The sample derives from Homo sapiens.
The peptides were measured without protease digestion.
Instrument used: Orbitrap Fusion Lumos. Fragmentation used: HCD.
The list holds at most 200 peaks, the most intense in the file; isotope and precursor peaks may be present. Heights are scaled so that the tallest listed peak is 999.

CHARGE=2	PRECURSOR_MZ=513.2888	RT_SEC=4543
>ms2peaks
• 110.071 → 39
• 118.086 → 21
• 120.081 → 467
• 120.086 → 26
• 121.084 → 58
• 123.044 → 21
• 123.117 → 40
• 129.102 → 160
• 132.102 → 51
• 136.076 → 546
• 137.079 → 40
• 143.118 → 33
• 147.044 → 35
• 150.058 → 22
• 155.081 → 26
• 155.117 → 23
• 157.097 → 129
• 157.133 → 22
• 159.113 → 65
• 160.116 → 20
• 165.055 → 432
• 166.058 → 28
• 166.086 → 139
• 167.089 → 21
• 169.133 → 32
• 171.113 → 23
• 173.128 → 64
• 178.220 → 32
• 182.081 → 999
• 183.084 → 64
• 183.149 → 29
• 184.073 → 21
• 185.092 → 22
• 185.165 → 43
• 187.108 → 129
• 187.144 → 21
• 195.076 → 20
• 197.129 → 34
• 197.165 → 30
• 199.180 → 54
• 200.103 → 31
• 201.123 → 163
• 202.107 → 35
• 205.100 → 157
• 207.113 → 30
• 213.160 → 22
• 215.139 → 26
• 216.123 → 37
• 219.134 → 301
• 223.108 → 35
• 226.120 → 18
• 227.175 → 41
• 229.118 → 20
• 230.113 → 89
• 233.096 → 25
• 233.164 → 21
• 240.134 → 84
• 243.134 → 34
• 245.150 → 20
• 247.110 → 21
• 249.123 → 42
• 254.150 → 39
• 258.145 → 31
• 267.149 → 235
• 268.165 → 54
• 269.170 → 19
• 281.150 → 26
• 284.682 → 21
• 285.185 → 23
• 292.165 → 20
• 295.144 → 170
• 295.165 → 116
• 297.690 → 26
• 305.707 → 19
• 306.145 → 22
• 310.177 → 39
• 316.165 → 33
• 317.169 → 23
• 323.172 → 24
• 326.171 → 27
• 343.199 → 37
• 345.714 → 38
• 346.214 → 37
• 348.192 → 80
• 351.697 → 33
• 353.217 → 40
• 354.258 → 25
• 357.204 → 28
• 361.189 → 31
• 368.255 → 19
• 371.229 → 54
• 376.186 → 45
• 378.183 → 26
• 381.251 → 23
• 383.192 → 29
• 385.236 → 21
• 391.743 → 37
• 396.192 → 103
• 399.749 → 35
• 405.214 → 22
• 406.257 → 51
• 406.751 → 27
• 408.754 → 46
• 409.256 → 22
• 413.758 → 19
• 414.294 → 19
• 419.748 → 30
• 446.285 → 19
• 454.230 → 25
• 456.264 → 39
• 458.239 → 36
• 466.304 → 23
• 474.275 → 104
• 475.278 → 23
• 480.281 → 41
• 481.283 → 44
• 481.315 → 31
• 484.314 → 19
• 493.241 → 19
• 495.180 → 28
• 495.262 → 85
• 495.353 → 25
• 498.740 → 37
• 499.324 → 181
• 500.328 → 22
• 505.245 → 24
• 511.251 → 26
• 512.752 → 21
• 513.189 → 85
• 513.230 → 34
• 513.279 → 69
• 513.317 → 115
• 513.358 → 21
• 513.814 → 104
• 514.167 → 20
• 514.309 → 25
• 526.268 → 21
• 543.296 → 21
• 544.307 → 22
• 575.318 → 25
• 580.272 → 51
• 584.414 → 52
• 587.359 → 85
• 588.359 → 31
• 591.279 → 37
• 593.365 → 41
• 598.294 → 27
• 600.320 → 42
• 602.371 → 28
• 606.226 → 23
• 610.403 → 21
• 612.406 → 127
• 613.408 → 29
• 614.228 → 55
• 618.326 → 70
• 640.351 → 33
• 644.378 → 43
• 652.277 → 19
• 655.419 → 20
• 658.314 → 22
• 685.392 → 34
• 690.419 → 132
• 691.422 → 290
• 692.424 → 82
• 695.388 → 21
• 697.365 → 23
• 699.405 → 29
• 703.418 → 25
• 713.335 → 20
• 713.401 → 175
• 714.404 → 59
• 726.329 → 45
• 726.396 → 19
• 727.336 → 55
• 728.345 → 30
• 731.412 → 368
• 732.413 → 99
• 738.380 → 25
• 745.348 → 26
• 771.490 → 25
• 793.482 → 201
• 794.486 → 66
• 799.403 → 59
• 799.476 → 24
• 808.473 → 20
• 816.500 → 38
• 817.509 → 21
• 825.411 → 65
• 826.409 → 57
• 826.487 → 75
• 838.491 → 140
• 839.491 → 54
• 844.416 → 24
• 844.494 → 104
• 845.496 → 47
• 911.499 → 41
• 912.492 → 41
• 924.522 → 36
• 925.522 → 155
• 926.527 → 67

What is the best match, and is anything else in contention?
1. TMKILGSLY	firm

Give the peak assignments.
{"136.076": "imm. Y", "137.079": "imm. Y isotope", "182.081": "y1", "183.084": "y1 isotope", "205.100": "a2", "233.096": "b2", "240.134": "int(LGS-H2O)", "258.145": "int(LGS)", "295.165": "y2", "357.204": "b7-H2O++", "361.189": "b3", "371.229": "int(ILGS)", "456.264": "b4-H2O", "474.275": "b4", "475.278": "b4 isotope", "587.359": "b5", "588.359": "b5 isotope", "644.378": "b6", "703.418": "a7", "713.401": "b7-H2O", "714.404": "b7-H2O isotope", "731.412": "b7", "732.413": "b7 isotope", "793.482": "y7", "794.486": "y7 isotope", "816.500": "a8", "817.509": "a8 isotope", "826.487": "b8-H2O", "844.494": "b8", "845.496": "b8 isotope", "924.522": "y8"}

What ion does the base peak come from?
m/z 182.081 corresponds to y1, i.e. the last residue (Y), charge 1+.

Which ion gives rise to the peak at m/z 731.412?
Ion: b7. m/z: 731.412. Corresponds to the first 7 residues (TMKILGS), charge 1+.

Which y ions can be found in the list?
y1, y2, y7 and y8.

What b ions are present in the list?
b2, b3, b4, b5, b6, b7 and b8.